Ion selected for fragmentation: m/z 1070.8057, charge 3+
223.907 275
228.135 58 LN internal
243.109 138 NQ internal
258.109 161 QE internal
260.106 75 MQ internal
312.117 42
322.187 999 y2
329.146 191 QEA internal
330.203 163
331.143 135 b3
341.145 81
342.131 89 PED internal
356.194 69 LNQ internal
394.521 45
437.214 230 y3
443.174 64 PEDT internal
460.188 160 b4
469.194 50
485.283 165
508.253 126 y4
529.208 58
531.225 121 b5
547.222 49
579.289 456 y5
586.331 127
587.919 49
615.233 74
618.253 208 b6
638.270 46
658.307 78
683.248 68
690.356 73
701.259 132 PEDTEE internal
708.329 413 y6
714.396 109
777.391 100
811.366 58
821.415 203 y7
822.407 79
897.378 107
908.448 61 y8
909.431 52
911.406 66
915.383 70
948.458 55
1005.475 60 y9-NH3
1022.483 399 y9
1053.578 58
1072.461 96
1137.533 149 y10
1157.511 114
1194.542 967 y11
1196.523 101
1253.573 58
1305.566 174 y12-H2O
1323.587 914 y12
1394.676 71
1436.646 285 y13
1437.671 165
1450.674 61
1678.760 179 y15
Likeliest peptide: AMQEASPEDTEETLNQIEGDNSLEAADFR
Conf.: near certain, 99%
Elemental formula: C131H204N36O56S
Calculated mass: 3209.3943 Da
Precursor error: +0.3 ppm
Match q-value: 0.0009
Taxon: Saccharomyces cerevisiae
Order not fixed by the main ion series: A1-Q3, P7-L14, N15-Q16, F28-R29

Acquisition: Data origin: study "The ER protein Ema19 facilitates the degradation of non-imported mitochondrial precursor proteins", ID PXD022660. The study covers Chlamydomonas reinhardtii and Saccharomyces cerevisiae. Recorded for this sample: material: cell lysate; medium: full medium with 2% glucose; extract: GFP-Trap co-immunoprecipitation, on-bead tryptic digest. Digested with trypsin. The mass spectrometer was Q Exactive HF. Peaks come from MaxQuant's processed lists, in which most multiply charged fragments are given as 1+.